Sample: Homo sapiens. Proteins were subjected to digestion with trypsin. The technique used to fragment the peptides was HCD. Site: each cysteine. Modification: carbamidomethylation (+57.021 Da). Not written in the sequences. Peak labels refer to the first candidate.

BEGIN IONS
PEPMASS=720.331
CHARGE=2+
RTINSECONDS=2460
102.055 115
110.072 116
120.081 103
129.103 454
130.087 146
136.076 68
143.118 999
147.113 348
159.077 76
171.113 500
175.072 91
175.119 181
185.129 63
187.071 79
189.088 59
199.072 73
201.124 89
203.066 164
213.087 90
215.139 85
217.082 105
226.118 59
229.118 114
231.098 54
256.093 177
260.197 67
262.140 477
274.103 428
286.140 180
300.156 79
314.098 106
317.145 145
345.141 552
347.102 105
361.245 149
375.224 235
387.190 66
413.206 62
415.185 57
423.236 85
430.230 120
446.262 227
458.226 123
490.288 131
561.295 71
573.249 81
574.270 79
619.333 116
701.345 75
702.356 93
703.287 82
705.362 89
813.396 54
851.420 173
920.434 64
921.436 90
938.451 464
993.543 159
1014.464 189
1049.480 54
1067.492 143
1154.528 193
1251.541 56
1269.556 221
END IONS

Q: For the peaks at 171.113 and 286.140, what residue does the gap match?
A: Here the gap is 115.027, a match for asparagine (N) with deamidation with its residue mass of 115.027.

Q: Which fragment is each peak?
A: y1 +K at 147.113, y2 +L at 260.197, y3 +T at 361.245, y4 +E at 490.288, y5 +E at 619.333, y7 +MT at 851.420, y8 +S at 938.451, y9 +E at 1067.492, y10 +S at 1154.528, y11 +N[+0.9840] at 1269.556, b2 +GL at 171.113, b3 +N[+0.9840] at 286.140, y1-H2O at 129.103, y1-NH3 at 130.087, y8-H2O at 920.434, y9-H2O at 1049.480, y11-H2O at 1251.541, a2 at 143.118, internal N[+0.9840]S-CO at 175.072, internal SE-CO at 189.088, internal SE-H2O at 199.072, internal LN[+0.9840]-CO at 201.124, internal N[+0.9840]S at 203.066, internal TE-H2O at 213.087, internal TL at 215.139, internal SE at 217.082, internal LN[+0.9840] at 229.118, internal TE at 231.098, Imm-E at 102.055

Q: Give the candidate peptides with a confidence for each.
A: GLN[+0.9840]SESMTEETLK 99%

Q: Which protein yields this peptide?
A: Carbamoyl-phosphate synthase [ammonia], mitochondrial (CPS1, P31327), residues 893 to 905.

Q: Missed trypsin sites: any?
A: No.

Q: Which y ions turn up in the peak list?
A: y1, y2, y3, y4, y5, y7, y8, y9, y10 and y11.

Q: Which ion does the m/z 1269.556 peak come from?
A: Assignment for m/z 1269.556: y11, i.e. the last 11 residues (NSESMTEETLK), charge 1+.